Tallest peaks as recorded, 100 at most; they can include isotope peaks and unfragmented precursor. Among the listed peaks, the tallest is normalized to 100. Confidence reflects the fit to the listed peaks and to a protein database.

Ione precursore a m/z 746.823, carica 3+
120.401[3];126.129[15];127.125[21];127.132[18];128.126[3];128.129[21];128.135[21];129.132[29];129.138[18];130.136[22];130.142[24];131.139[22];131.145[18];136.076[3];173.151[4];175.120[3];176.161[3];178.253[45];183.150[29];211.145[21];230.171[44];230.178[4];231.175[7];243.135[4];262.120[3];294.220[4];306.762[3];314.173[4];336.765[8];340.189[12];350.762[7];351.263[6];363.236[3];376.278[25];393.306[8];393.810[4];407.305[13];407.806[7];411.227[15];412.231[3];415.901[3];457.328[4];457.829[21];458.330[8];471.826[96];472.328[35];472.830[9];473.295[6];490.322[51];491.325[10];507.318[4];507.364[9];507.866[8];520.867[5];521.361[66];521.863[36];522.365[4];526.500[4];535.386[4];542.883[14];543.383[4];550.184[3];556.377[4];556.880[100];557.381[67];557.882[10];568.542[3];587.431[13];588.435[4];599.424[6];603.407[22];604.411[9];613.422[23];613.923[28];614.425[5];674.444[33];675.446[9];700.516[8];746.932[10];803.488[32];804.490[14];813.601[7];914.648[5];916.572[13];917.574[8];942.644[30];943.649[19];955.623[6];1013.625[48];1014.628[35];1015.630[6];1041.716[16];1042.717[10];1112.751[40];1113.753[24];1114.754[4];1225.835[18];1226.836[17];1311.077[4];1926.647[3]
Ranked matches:
1. (+229.16)-K(+229.16)LIEVALPLEAINK(+229.16): 99%
Modifications: a TMT 6/10/11-plex tag on the N-terminus, a TMT 6/10/11-plex tag on K1 and a TMT 6/10/11-plex tag on K14
Chemical formula: C96[13C]12H187N20[15N]3O26
Matched intensity: 87%
Cleavages seen: 13 of 13
Source protein: DUF1156 domain-containing protein (Dhaf_0638, B8FV57)
Fragment annotation: 376.28: y(1) +K(+229.16), 490.32: y(2) +N, 603.41: y(3) +I, 674.44: y(4) +A, 803.49: y(5) +E, 916.57: y(6) +L, 1013.63: y(7) +P, 507.32: y(7)^2+, 587.43: b(1) +(+229.16)-K(+229.16), 294.22: b(1)^2+, 700.52: b(2) +L, 350.76: b(2)^2+, 813.60: b(3) +I, 407.31: b(3)^2+, 942.64: b(4) +E, 471.83: b(4)^2+, 1041.72: b(5) +V, 521.36: b(5)^2+, 1112.75: b(6) +A, 556.88: b(6)^2+, 1225.84: b(7) +L, 613.42: b(7)^2+, 473.30: y(2)-NH3, 914.65: a(4), 183.15: int. LP-CO, 211.15: int. LP, 243.14: int. IE, 314.17: int. LEA, 340.19: int. PLE, 411.23: int. PLEA, 230.17: intact tag, 126.13: tag reporter, 127.13: tag reporter, 127.13: tag reporter, 128.13: tag reporter, 128.13: tag reporter, 128.14: tag reporter, 129.13: tag reporter, 129.14: tag reporter, 130.14: tag reporter, 130.14: tag reporter, 131.14: tag reporter, 131.15: tag reporter, 231.18: intact tag iso1, 351.26: b(2)^2+ iso1, 407.81: b(3)^2+ iso1, 412.23: int. PLEA iso1, 472.33: b(4)^2+ iso1, 472.83: b(4)^2+ iso2, 491.33: y(2) iso1, 521.86: b(5)^2+ iso1, 522.37: b(5)^2+ iso2, 557.38: b(6)^2+ iso1, 557.88: b(6)^2+ iso2, 588.44: b(1) iso1, 604.41: y(3) iso1, 613.92: b(7)^2+ iso1, 614.43: b(7)^2+ iso2, 675.45: y(4) iso1, 804.49: y(5) iso1, 917.57: y(6) iso1, 943.65: b(4) iso1, 1014.63: y(7) iso1, 1015.63: y(7) iso2, 1042.72: b(5) iso1, 1113.75: b(6) iso1, 1114.75: b(6) iso2, 1226.84: b(7) iso1

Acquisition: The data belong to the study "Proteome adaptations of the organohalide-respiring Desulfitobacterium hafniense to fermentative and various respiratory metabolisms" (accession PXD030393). The specimen is from Desulfitobacterium hafniense DCB-2. The sample: strain: DCB-2; material: cells; extract: OFF-Gel peptide fraction; fraction: 07. Digestion was done with trypsin. Instrument and fragmentation method: Orbitrap Fusion Lumos, HCD.